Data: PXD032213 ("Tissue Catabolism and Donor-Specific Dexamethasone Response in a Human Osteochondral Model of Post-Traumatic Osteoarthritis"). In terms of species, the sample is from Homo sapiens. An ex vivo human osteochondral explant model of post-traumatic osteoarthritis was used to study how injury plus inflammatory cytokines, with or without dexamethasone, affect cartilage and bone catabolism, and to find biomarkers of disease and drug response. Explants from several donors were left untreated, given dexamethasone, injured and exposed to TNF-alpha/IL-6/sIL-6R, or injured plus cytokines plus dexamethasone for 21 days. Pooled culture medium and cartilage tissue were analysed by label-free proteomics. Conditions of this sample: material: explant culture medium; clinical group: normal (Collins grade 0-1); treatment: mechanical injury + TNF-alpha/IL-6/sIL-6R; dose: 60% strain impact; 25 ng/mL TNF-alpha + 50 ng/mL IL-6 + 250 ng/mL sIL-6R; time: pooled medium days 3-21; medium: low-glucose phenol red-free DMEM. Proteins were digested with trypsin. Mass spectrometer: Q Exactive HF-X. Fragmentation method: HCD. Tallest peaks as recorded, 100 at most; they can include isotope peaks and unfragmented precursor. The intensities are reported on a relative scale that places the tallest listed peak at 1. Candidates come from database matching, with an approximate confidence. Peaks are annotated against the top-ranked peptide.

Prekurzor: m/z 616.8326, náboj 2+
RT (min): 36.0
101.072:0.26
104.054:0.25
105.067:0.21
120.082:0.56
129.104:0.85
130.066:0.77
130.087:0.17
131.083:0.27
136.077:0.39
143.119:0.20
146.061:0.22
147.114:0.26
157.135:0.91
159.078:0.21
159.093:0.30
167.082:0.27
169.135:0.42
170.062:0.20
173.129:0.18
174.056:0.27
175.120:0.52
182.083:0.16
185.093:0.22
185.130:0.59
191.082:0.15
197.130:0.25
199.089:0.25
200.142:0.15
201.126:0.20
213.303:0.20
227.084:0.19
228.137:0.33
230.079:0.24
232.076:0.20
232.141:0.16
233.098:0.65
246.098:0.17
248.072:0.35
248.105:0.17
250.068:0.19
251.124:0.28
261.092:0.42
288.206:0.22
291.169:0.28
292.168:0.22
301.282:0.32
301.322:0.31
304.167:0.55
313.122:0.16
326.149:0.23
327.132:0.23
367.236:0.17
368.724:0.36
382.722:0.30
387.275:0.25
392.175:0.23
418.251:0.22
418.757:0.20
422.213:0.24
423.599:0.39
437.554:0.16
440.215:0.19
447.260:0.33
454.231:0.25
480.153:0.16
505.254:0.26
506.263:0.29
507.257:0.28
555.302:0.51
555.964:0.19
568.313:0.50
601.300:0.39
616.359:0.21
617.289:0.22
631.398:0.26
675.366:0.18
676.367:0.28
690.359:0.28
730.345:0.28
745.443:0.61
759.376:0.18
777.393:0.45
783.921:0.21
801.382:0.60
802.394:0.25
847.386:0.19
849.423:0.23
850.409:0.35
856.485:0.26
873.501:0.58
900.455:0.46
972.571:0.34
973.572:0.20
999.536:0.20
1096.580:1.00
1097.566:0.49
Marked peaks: 175.12 y1 | 288.21 y2 | 387.28 y3 | 631.40 y5 | 745.44 y6 | 873.50 y7 | 972.57 y8 | 261.09 b2 | 856.49 y7-NH3 | 233.10 a2 | 101.07 immonium Q | 104.05 immonium M | 973.57 y8 iso1
Call: EMVQNLMVLR, 99%
Elemental formula: C52H93N15O15S2
Mass error: +7.3 ppm
Taxon: Homo sapiens
Measured neutral mass: 1231.651 Da
Stretches of unproven order: E1-M2, L6-M7